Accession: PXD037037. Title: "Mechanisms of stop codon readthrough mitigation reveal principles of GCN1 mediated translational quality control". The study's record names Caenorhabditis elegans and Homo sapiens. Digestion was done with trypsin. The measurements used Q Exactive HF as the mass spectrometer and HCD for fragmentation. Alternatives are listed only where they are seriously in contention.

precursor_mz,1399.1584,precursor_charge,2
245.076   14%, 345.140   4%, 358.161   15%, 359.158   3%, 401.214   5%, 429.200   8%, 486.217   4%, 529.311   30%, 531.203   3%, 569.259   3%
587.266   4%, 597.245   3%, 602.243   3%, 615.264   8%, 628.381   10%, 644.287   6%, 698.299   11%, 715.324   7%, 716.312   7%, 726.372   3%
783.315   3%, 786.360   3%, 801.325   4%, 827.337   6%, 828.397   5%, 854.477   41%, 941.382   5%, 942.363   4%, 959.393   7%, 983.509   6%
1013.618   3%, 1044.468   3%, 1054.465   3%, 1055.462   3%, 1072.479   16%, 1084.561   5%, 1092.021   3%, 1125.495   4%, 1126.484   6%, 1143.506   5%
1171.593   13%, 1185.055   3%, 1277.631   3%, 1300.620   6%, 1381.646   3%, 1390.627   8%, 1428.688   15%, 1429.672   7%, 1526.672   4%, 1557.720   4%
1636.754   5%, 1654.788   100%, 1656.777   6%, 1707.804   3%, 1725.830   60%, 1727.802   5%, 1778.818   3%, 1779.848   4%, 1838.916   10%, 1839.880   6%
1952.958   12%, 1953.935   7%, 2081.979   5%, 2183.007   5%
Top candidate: DELAGETENIAPEGAESTEPEVPREK
Confidence: almost certain
Monoisotopic mass: 2796.2937 Da
Backbone bonds with an ion: 19 of 25
Species: Caenorhabditis elegans
Precursor neutral mass: 2796.302 Da
Order taken from the database: D1-E2, G14-A15, P20-E21, P23-K26
Explained peaks: 529.31 -> y4 | 628.38 -> y5 | 854.48 -> y7 | 983.51 -> y8 | 1084.56 -> y9 | 1171.59 -> y10 | 1300.62 -> y11 | 1428.69 -> y13 | 1557.72 -> y14 | 1654.79 -> y15 | 1725.83 -> y16 | 1838.92 -> y17 | 1952.96 -> y18 | 2081.98 -> y19 | 2183.01 -> y20 | 1092.02 -> y20(2+) | 1185.06 -> y22(2+) | 245.08 -> b2 | 358.16 -> b3 | 429.20 -> b4 | 486.22 -> b5 | 615.26 -> b6 | 716.31 -> b7 | 959.39 -> b9 | 1072.48 -> b10 | 1143.51 -> b11 | 1636.75 -> y15-H2O | 1707.80 -> y16-H2O | 597.25 -> b6-H2O | 698.30 -> b7-H2O | 827.34 -> b8-H2O | 941.38 -> b9-H2O | 942.36 -> b9-NH3 | 1054.47 -> b10-H2O | 1055.46 -> b10-NH3 | 1125.50 -> b11-H2O | 1126.48 -> b11-NH3 | 587.27 -> a6 | 1390.63 -> precursor-NH3(2+) | 345.14 -> internal-TEN | 359.16 -> internal-AGET